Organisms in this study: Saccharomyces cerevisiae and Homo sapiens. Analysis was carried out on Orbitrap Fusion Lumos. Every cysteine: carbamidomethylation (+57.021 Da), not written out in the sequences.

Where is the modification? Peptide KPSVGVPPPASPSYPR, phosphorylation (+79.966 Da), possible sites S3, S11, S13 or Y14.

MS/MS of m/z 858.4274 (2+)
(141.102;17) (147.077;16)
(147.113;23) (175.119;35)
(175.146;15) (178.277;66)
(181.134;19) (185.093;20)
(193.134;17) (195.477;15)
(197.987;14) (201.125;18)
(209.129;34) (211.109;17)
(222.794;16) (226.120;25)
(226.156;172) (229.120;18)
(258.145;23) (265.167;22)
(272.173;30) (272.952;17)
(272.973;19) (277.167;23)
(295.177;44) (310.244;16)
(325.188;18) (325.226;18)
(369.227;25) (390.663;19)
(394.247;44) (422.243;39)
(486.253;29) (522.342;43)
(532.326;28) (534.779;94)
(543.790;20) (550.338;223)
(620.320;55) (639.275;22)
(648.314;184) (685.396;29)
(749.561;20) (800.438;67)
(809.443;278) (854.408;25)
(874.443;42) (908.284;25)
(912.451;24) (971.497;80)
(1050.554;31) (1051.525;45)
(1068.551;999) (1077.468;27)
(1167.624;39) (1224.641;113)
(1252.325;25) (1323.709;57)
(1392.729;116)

Modification site S3, peptide KPS(ph)VGVPPPASPSYPR. S3 fits b6 at 648.314, y10 at 1068.551 and y12 at 1224.641; the alternative, S11, fails to. Ion evidence (b6 at 648.314, y10 at 1068.551 and y12 at 1224.641) fits S3, not S13. b6 at 648.314, y10 at 1068.551 and y12 at 1224.641 will fit S3 but will not fit Y14.

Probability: 98%
Fragment assignments: 175.119 y1 | 272.173 y2 | 874.443 y8 | 971.497 y9 | 486.253 y9^2 | 1068.551 y10 | 534.779 y10^2 | 1167.624 y11 | 1224.641 y12 | 1323.709 y13 | 226.156 b2 | 648.314 b6 | 1051.525 y10-NH3 | 1392.729 y14-H3PO4 | 209.129 b2-NH3 | 295.177 b3-H3PO4 | 394.247 b4-H3PO4 | 550.338 b6-H3PO4 | 620.320 a6 | 809.443 prec-H3PO4^2 | 185.093 internal SP